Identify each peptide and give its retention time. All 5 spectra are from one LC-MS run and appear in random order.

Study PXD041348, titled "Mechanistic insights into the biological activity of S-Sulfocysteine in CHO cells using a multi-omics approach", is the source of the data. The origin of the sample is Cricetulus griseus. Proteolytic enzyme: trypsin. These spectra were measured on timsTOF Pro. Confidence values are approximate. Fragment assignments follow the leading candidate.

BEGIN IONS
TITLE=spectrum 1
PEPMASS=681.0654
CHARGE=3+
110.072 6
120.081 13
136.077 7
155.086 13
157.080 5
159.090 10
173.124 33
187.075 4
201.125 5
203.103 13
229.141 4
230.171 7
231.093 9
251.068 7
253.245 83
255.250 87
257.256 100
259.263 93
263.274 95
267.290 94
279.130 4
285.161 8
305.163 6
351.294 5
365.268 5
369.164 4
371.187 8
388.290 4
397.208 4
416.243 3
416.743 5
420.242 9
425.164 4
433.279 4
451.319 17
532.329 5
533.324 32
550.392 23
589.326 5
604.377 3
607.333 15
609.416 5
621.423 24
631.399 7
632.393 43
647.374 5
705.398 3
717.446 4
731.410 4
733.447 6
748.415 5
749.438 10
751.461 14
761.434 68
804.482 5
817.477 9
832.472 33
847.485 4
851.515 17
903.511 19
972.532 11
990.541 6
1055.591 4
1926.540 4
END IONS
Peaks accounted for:
  420.242 b(1)
  451.319 y(1)
  533.324 b(2)
  550.392 y(2)
  621.423 y(3)
  632.393 b(3)
  705.398 y(11)^2
  733.447 y(4)-17
  761.434 b(4)
  804.482 a(5)
  832.472 b(5)
  851.515 y(5)
  903.511 b(6)
  972.532 b(7)-18
  990.541 b(7)
Peptide: (+304.21)-DLVEAASTVTEAVK(+304.21) (good, 90%)
Recorded at 137.5 min

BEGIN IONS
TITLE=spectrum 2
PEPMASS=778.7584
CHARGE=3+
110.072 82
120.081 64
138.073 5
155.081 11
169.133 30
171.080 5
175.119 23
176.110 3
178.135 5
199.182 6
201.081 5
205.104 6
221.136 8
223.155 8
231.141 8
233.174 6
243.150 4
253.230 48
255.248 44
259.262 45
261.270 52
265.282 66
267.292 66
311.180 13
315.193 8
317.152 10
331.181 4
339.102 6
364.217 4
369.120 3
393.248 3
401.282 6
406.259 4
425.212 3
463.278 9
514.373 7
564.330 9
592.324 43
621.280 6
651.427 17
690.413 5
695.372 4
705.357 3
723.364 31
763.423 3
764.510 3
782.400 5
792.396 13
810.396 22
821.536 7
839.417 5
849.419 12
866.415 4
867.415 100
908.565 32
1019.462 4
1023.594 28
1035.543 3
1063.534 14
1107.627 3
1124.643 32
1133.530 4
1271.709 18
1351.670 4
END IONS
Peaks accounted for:
  110.072 Imm-H
  120.081 Imm-F
  155.081 int GP
  175.119 y(1)
  401.282 y(3)
  406.259 b(1)
  463.278 b(2)
  514.373 y(4)
  564.330 a(3)
  592.324 b(3)
  651.427 y(5)
  695.372 a(4)
  705.357 b(4)-18
  723.364 b(4)
  764.510 y(6)
  782.400 a(5)
  792.396 b(5)-18
  810.396 b(5)
  821.536 y(7)
  839.417 a(6)
  849.419 b(6)-18
  867.415 b(6)
  908.565 y(8)
  1023.594 y(9)
  1035.543 a(8)
  1063.534 b(8)
  1107.627 y(10)-17
  1124.643 y(10)
  1271.709 y(11)
Peptide: (+304.21)-TGEMSGPVFTDSGIHIILR (good, 90%)
Recorded at 132.4 min

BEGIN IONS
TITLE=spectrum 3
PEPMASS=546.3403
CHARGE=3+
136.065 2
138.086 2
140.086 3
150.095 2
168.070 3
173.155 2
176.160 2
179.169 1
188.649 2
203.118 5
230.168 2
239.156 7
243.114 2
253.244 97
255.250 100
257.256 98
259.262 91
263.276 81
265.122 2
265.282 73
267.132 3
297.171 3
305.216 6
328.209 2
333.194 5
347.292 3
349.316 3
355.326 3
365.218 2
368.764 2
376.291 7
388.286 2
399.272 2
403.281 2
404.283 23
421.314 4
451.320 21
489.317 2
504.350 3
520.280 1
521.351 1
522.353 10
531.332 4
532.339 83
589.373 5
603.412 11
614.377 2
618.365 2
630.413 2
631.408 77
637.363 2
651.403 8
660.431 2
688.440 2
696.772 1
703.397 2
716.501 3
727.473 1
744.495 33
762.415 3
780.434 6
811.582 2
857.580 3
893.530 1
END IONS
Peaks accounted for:
  305.216 whole tag
  376.291 a(1)
  404.283 b(1)
  451.320 y(1)
  504.350 a(2)
  522.353 y(2)
  532.339 b(2)
  603.412 a(3)
  614.377 b(3)-17
  631.408 b(3)
  651.403 y(3)
  716.501 a(4)
  727.473 b(4)-17
  744.495 b(4)
  780.434 y(4)
  857.580 b(5)
  893.530 y(5)
Peptide: (+304.21)-VQVLLEEAK(+304.21) (firm, 99%)
Recorded at 128.0 min

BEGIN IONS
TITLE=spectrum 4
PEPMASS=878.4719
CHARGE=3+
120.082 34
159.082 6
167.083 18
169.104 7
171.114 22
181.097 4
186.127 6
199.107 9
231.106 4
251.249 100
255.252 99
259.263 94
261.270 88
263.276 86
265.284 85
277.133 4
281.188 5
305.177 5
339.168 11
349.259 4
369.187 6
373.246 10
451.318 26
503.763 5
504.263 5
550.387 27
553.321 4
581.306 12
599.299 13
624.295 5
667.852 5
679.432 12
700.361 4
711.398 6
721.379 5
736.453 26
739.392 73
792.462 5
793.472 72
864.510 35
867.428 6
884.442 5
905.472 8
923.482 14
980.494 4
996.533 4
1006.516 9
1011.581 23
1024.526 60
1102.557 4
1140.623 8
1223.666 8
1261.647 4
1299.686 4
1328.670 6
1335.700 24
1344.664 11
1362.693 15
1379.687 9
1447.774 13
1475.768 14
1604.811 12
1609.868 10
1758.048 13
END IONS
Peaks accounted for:
  120.082 Imm-F
  451.318 y(1)
  550.387 y(2)
  599.299 int PTGTLE
  679.432 y(3)
  711.398 a(4)
  721.379 b(4)-18
  736.453 y(4)
  739.392 b(4)
  793.472 y(5)
  864.510 y(6)
  905.472 b(6)-18
  923.482 b(6)
  996.533 a(7)
  1006.516 b(7)-18
  1011.581 y(7)
  1024.526 b(7)
  1140.623 y(8)
  1261.647 b(10)-18
  1362.693 b(11)-18
  1475.768 b(12)-18
  1604.811 b(13)-18
  1609.868 y(13)
Peptide: (+304.21)-EFSAPSTPTGTLEFAGGEVK(+304.21) (firm, 99%)
Recorded at 128.0 min

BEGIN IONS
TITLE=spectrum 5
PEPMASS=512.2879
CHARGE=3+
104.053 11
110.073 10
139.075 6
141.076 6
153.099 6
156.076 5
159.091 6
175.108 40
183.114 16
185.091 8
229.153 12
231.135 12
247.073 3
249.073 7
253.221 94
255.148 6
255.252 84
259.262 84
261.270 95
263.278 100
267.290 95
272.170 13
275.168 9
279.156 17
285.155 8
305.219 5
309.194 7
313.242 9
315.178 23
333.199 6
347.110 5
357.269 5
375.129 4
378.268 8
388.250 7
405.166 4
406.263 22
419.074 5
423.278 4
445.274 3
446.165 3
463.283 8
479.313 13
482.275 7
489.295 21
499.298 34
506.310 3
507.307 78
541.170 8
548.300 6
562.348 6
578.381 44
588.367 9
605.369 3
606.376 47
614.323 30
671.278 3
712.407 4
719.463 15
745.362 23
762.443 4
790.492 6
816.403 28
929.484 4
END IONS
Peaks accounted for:
  104.053 Imm-M
  255.148 y(2)-17
  272.170 y(2)
  375.129 int MDQ
  378.268 a(1)
  406.263 b(1)
  479.313 a(2)
  482.275 y(4)-17
  489.295 b(2)-18
  499.298 y(4)
  507.307 b(2)
  578.381 a(3)
  588.367 b(3)-18
  606.376 b(3)
  614.323 y(5)
  719.463 b(4)
  745.362 y(6)
  790.492 b(5)
  816.403 y(7)
  929.484 y(8)
Peptide: (+304.21)-TTVLAMDQVPR (firm, 99%)
Recorded at 98.5 min